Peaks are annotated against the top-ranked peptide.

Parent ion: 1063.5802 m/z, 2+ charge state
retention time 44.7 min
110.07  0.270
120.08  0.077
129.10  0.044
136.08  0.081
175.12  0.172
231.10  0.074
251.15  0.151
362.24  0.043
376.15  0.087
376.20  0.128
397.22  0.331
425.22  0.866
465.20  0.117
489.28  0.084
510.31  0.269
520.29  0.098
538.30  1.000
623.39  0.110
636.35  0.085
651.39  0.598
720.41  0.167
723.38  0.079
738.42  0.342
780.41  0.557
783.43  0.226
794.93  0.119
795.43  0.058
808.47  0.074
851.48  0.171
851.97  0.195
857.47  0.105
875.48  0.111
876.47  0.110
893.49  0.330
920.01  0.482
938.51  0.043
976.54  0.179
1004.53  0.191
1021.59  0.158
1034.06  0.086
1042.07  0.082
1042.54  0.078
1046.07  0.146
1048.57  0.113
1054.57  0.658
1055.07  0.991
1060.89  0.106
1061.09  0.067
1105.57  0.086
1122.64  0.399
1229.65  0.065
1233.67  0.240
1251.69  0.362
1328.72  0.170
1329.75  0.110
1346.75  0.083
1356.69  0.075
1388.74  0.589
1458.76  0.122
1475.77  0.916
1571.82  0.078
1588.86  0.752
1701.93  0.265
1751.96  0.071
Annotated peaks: 110.07 [imm(H)] | 120.08 [imm(F)] | 175.12 [y1+] | 231.10 [int ET] | 251.15 [int LH] | 376.20 [y3+] | 397.22 [a4+] | 425.22 [b4+] | 489.28 [y4+] | 510.31 [a5+] | 520.29 [b5-H2O+] | 538.30 [b5+] | 623.39 [a6+] | 636.35 [y5+] | 651.39 [b6+] | 720.41 [b7-H2O+] | 723.38 [y6+] | 738.42 [b7+] | 780.41 [y7+] | 794.93 [y14++] | 851.48 [y15++] | 857.47 [b8-H2O+] | 875.48 [b8+] | 876.47 [y8-NH3+] | 893.49 [y8+] | 920.01 [y16++] | 976.54 [y17++] | 1004.53 [b9+] | 1021.59 [y9+] | 1054.57 [parent-H2O++] | 1055.07 [parent-NH3++] | 1105.57 [b10+] | 1122.64 [y10+] | 1233.67 [b11+] | 1251.69 [y11+] | 1346.75 [b12+] | 1388.74 [y12+] | 1458.76 [y13-NH3+] | 1475.77 [y13+] | 1571.82 [y14-NH3+] | 1588.86 [y14+] | 1701.93 [y15+]
Proposed sequence: SSLHLLSHETKIGSFLSNR
ID confidence: confident, 99%
Modified residues: none | Formula: C93H152N28O29 | Calculated monoisotopic mass: 2125.1280 Da | Share of listed intensity explained: 86% | Observed mass: 2125.146 Da

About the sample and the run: The material is from Homo sapiens. Proteins were digested with trypsin. Fragmentation type: HCD.